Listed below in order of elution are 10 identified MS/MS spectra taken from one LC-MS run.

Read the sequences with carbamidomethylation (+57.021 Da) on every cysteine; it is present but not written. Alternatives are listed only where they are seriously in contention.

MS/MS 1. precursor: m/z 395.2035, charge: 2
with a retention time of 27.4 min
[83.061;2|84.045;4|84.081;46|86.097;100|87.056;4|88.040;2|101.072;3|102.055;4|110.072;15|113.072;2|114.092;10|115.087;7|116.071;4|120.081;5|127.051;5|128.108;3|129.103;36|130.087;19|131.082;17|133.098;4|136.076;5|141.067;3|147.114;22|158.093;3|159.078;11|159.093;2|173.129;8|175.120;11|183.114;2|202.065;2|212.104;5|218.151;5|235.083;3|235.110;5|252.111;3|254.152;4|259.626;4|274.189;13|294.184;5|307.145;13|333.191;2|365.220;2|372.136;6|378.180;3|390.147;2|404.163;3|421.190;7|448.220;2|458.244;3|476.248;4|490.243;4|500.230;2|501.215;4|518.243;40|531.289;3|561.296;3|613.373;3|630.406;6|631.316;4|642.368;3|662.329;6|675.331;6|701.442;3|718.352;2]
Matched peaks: 84.081 = imm(K-NH3); 86.097 = imm(L/I); 87.056 = imm(N); 129.103 = y1-H2O; 130.087 = y1-NH3; 131.082 = a2; 141.067 = b2-H2O; 147.114 = y1; 159.078 = b2; 212.104 = int(PN); 254.152 = b3-H2O; 259.626 = y4 2+; 307.145 = y2; 372.136 = int(PNC); 404.163 = y3-NH3; 421.190 = y3; 500.230 = y4-H2O; 501.215 = y4-NH3; 518.243 = y4; 718.352 = y6
Hits:
#1 ASLPNCK (99%)

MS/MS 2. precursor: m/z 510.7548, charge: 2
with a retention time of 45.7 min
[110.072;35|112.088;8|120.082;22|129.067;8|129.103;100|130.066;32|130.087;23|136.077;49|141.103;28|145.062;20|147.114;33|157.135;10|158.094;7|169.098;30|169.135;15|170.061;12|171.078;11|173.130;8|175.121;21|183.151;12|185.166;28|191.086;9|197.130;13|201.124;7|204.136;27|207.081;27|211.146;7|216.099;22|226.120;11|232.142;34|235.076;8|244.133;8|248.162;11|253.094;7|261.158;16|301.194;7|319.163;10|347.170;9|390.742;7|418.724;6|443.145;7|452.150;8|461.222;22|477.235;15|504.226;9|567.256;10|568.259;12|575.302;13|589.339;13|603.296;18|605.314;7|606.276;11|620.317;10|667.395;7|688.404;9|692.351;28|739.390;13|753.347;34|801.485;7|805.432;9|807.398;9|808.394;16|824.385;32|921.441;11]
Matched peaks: 120.082 = imm(F); 129.103 = y1-H2O; 130.087 = y1-NH3; 147.114 = y1; 169.135 = a2; 197.130 = b2; 204.136 = y2; 319.163 = y3; 461.222 = y9 2+; 477.235 = y5; 606.276 = y6; 753.347 = y7; 824.385 = y8; 921.441 = y9
Hits:
#1 VPAFESADGK (99%)
Probable co-eluting peptide: RAEM(ox)VKLVSAGINK (3+), giving 261.158 = y2; 504.226 = b4; 589.339 = y6; 603.296 = b5; 688.404 = y7; 801.485 = y8

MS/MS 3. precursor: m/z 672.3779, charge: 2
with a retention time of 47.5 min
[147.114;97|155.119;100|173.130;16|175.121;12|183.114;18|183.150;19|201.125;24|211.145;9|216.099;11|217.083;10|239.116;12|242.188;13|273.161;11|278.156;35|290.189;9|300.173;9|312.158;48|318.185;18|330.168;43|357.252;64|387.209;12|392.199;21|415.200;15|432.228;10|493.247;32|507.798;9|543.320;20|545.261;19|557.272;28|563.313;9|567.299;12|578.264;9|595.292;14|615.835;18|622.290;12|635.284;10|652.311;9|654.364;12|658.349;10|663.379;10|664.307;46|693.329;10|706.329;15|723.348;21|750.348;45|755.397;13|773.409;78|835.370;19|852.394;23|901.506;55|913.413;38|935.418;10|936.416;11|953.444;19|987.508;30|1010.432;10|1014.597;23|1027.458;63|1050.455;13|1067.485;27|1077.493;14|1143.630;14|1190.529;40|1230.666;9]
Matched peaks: 147.114 = y1; 173.130 = a2; 183.114 = b2-H2O; 183.150 = int(PI-CO); 201.125 = b2; 211.145 = int(PI); 217.083 = int(SE); 242.188 = y2-H2O; 312.158 = b3-H2O; 330.168 = b3; 357.252 = y3; 387.209 = y7 2+; 507.798 = y9 2+; 543.320 = y5; 563.313 = y10-H2O 2+; 615.835 = y11 2+; 663.379 = precursor-H2O 2+; 755.397 = y7-H2O; 773.409 = y7; 901.506 = y8; 987.508 = b9; 1014.597 = y9; 1143.630 = y10; 1230.666 = y11
Hits:
#1 LSELKTEGEPIK (99%)

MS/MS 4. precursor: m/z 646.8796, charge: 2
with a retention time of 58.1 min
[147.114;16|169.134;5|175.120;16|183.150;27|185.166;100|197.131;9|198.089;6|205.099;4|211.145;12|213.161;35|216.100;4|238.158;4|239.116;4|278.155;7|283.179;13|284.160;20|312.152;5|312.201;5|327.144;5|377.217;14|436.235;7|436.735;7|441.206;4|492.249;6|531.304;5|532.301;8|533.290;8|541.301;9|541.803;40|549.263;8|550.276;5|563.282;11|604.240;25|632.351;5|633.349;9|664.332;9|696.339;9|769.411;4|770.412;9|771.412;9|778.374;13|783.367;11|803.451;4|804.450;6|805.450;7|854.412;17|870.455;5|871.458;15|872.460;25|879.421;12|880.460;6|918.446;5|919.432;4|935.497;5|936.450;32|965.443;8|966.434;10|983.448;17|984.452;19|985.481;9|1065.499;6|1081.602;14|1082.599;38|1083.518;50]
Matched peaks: 147.114 = y1; 185.166 = a2; 213.161 = b2; 278.155 = y2; 531.304 = y5; 632.351 = y6; 769.411 = y7; 870.455 = y8
Hits:
#1 IVPITHTGPVMK (99%)

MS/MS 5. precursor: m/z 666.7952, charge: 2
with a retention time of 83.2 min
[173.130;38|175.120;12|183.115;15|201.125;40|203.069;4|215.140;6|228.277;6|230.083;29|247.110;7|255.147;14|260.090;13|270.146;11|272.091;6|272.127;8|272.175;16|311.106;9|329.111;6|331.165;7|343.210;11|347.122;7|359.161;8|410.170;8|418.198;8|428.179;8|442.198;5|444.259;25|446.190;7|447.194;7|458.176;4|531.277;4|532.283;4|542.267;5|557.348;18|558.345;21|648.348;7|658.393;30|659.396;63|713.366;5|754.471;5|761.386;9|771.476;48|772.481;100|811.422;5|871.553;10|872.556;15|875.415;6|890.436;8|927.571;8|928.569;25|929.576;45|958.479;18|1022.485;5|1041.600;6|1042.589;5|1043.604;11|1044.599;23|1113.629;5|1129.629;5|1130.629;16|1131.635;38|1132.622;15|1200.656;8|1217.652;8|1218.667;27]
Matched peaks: 175.120 = y1; 247.110 = b2-CH4SO; 311.106 = b2; 458.176 = b3; 531.277 = y4-H2O; 648.348 = y5-CH4SO; 811.422 = y6-CH4SO; 875.415 = y6; 958.479 = y7-CH4SO; 1022.485 = y7
Hits:
#1 YM(ox)FYYNLM(ox)R (90%)
Probable co-eluting peptide: LSSDGVLTITAPR (2+), giving 201.125 = b2; 272.175 = y2; 343.210 = y3; 444.259 = y4; 557.348 = y5; 658.393 = y6; 771.476 = y7; 927.571 = y9; 1129.629 = y11

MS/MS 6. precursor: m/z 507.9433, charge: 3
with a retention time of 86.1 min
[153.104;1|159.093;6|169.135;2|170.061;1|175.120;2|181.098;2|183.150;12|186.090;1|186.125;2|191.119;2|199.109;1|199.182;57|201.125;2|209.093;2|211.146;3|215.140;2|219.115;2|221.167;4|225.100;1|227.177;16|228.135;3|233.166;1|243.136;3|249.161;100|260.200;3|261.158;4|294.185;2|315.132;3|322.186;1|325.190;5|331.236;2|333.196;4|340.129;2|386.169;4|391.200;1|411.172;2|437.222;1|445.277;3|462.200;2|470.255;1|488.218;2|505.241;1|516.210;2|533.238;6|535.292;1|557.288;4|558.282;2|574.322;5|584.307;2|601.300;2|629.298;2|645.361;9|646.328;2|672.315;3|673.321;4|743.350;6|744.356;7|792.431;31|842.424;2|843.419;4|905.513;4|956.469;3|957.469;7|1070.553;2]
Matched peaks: 159.093 = imm(W); 199.182 = a2; 227.177 = b2; 325.190 = int(PIN); 333.196 = y2; 340.129 = int(DSH); 470.255 = y3; 557.288 = y4; 672.315 = y5; 743.350 = y6; 842.424 = y7; 956.469 = y8
Hits:
#1 LLEPINVADSHWK (99%)

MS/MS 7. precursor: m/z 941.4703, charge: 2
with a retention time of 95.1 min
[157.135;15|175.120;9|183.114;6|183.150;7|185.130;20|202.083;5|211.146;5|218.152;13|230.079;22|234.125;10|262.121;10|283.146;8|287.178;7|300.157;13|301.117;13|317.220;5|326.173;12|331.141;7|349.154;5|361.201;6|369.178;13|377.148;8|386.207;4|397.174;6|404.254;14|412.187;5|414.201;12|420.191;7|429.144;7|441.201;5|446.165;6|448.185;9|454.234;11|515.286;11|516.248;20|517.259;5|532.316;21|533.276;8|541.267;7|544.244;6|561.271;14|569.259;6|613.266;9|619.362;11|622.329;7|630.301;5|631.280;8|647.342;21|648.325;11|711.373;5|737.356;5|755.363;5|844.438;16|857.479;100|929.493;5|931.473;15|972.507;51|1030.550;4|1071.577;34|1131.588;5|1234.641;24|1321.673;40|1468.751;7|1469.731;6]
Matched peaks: 157.135 = a2; 183.150 = int(PI-CO); 185.130 = b2; 202.083 = int(DN-CO); 211.146 = int(PI); 218.152 = y2; 230.079 = int(DN); 234.125 = int(NF-CO); 262.121 = int(NF); 300.157 = b3; 301.117 = int(ADN); 317.220 = y3; 326.173 = int(DPI); 331.141 = int(NFS-H2O); 349.154 = int(NFS); 377.148 = int(DNF); 386.207 = a4; 397.174 = b4-NH3; 404.254 = y4; 414.201 = b4; 441.201 = int(DPID); 448.185 = int(ADNF); 454.234 = int(PIDQ); 515.286 = y5-NH3; 532.316 = y5; 533.276 = a5; 541.267 = int(PIDQS); 544.244 = b5-NH3; 561.271 = b5; 631.280 = b6-NH3; 647.342 = y6; 857.479 = y8; 972.507 = y9; 1071.577 = y10; 1234.641 = y11; 1321.673 = y12; 1468.751 = y13
Hits:
#1 LADNFSYVDPIDQSVAK (99%)

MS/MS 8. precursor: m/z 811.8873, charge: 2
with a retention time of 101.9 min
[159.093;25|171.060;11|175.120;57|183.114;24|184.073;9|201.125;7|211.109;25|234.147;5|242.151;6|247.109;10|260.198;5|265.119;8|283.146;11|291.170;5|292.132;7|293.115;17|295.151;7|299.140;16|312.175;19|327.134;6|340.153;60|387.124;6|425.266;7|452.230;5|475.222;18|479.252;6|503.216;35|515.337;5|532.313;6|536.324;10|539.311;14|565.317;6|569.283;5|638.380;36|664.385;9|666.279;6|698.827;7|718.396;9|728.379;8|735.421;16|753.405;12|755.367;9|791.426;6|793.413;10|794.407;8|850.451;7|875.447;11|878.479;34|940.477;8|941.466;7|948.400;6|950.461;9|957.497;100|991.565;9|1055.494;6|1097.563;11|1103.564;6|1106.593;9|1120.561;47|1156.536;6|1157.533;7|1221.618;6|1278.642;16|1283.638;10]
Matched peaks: 175.120 = y1; 183.114 = a2; 211.109 = b2; 265.119 = int(EY-CO); 293.115 = int(EY); 295.151 = y2-NH3; 299.140 = int(YY-CO); 327.134 = int(YY); 340.153 = b3; 425.266 = y3; 475.222 = a4; 479.252 = y8 2+; 503.216 = b4; 539.311 = y4; 638.380 = y5; 666.279 = b5; 753.405 = y6; 940.477 = y8-NH3; 957.497 = y8; 1120.561 = y9; 1283.638 = y10
Hits:
#1 (pyro)-QVEYYFGDVNLHR (99%)

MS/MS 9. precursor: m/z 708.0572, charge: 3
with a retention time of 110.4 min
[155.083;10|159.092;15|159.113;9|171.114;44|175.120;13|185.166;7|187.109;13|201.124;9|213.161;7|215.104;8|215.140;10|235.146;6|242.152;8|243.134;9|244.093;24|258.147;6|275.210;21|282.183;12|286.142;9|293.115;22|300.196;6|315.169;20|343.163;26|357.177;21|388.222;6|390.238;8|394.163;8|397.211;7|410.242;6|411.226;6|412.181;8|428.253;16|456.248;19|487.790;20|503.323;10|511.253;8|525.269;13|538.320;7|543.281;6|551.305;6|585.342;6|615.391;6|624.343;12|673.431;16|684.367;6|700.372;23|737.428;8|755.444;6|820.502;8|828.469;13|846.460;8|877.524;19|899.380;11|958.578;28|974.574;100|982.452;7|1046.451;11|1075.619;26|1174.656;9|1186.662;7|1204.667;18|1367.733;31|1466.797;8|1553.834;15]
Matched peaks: 155.083 = int(PG); 171.114 = b2; 185.166 = int(VL-CO); 187.109 = y3-NH3 2+; 201.124 = int(LS); 213.161 = int(VL); 215.104 = int(DV); 242.152 = b3; 244.093 = int(GAD); 275.210 = y2; 286.142 = int(ADV); 293.115 = int(YE); 300.196 = y5-NH3 2+; 343.163 = int(GADV); 357.177 = b4; 390.238 = y3; 394.163 = int(YET); 428.253 = a5; 456.248 = b5; 487.790 = y9 2+; 503.323 = y4; 538.320 = y10 2+; 585.342 = int(PGFGLL); 673.431 = y6; 684.367 = y12 2+; 737.428 = b8-H2O; 755.444 = b8; 820.502 = y7; 877.524 = y8; 974.574 = y9; 1075.619 = y10; 1186.662 = y11-H2O; 1204.667 = y11; 1367.733 = y12; 1466.797 = y13; 1553.834 = y14
Hits:
#1 IGADVLSVYETPGFGLLDKK (99%)

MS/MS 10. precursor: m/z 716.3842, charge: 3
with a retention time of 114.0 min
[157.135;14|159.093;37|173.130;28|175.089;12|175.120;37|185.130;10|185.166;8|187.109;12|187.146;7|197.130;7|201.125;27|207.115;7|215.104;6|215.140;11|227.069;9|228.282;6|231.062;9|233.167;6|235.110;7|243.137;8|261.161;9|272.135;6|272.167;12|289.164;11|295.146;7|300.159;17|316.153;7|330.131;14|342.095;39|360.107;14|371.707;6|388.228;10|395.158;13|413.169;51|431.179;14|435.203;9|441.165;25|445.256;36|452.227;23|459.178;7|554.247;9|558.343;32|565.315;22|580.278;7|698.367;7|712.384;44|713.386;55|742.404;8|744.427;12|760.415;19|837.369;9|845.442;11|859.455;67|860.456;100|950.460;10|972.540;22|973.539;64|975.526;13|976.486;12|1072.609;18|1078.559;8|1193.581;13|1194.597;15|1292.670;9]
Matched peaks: 157.135 = a2; 175.120 = y1; 185.130 = b2; 272.167 = a3; 300.159 = b3; 580.278 = y4; 742.404 = b7; 837.369 = y6; 950.460 = y7; 1078.559 = y8; 1193.581 = y9; 1292.670 = y10
Hits:
#1 IADVTLELVDKLQEFEER (90%)

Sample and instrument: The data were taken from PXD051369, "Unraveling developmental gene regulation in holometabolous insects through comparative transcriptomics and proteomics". Species of origin: Bombyx mori. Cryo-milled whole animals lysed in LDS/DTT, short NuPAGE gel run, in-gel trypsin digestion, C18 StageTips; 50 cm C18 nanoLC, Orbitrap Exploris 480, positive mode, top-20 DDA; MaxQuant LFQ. Sample conditions: material: whole animal; time: egg, freshly laid (white); stage: egg. Enzyme used for proteolysis: trypsin. Fragmentation by HCD; spectra measured on Orbitrap Exploris 480.